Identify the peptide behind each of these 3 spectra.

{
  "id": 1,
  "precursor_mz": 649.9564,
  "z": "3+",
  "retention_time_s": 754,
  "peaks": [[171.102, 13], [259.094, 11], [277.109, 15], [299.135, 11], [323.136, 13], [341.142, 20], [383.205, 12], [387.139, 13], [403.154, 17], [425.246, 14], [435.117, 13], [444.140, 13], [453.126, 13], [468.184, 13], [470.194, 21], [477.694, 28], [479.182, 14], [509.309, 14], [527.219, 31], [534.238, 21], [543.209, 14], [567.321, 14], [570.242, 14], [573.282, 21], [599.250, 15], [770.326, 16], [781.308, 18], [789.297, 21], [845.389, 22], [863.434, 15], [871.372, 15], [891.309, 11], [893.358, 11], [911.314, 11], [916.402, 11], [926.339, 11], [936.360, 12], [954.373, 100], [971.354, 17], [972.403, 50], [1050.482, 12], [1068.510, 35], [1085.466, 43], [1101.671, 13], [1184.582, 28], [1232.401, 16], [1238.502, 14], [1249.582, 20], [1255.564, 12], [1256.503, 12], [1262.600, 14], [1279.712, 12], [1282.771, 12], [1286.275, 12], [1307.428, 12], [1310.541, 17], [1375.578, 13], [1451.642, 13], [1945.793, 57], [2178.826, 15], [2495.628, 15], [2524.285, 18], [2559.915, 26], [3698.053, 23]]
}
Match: GPDQEETNTLVANTSNSNG
Reliability: 90%
Peak identities:
ion	m/z
y3-H2O+	259.094
y3+	277.109
int(PDQE)	470.194
b5+	527.219
y9-H2O+	845.389
b8+	871.372
b9-H2O+	954.373
b9+	972.403
b10+	1085.466
b11+	1184.582
b12+	1255.564

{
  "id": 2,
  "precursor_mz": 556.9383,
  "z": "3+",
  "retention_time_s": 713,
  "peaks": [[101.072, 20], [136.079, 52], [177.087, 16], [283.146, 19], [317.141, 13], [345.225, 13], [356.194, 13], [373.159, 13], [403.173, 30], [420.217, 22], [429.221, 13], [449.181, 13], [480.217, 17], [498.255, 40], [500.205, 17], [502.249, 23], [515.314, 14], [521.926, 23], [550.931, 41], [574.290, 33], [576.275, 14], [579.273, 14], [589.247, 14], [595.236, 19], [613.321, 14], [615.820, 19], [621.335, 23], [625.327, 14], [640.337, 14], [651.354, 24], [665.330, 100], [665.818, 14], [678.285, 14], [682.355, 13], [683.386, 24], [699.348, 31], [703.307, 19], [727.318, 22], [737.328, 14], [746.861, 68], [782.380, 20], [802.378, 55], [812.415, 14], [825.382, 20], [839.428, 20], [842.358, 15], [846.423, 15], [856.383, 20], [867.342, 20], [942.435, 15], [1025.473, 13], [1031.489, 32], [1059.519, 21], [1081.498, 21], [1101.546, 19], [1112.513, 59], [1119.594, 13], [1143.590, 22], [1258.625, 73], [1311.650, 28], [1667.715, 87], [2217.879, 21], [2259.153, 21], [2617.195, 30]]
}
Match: DRKMVGDVTGAQAYAS
Reliability: 90%
Peak identities:
ion	m/z
immonium Q	101.072
y2+	177.087
int(RKMV)	515.314
prec-H2O+++	550.931
b5-NH3+	613.321
b13++	665.330
y14++	699.348
b14++	746.861
b15++	782.380
b7+	802.378
b10+	1059.519
b12+	1258.625
b13-H2O+	1311.650

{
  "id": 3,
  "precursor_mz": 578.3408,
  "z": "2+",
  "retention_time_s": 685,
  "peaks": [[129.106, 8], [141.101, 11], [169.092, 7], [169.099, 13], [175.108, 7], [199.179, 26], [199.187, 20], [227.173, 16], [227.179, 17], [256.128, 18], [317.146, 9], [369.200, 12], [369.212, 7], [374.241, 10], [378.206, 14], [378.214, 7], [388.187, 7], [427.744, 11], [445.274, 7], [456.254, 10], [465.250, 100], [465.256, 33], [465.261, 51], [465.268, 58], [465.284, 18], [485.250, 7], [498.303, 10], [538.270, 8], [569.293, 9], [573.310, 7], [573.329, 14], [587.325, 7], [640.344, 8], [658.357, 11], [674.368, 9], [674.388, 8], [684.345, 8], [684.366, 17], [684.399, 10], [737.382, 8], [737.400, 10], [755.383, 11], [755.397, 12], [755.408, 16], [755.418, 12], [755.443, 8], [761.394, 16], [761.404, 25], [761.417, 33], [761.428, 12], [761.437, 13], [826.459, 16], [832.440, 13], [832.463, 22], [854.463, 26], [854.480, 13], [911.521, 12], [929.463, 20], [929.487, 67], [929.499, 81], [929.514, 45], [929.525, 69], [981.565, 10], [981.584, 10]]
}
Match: IIPASTGAAKAVG
Reliability: 99%
Peak identities:
ion	m/z
y2+	175.108
a2+	199.179
b2+	227.173
int(PAS)	256.128
int(ASTG)	317.146
int(IPAS)	369.212
y4+	374.241
y5+	445.274
y11-H2O++	456.254
y11++	465.256
y7+	573.329
b7+	640.344
y8+	674.388
y9+	761.417
y10+	832.463
y11-H2O+	911.521
y11+	929.499
b11+	981.565

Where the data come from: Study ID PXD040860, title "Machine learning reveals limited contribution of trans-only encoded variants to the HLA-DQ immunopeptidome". The sample was obtained from Homo sapiens. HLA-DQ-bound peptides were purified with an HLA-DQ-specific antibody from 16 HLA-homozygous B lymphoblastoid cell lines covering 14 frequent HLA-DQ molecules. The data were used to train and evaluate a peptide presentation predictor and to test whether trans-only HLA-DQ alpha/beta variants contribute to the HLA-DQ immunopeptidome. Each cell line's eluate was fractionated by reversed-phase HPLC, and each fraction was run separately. The peptides were measured without protease digestion. These spectra were measured on TripleTOF 5600.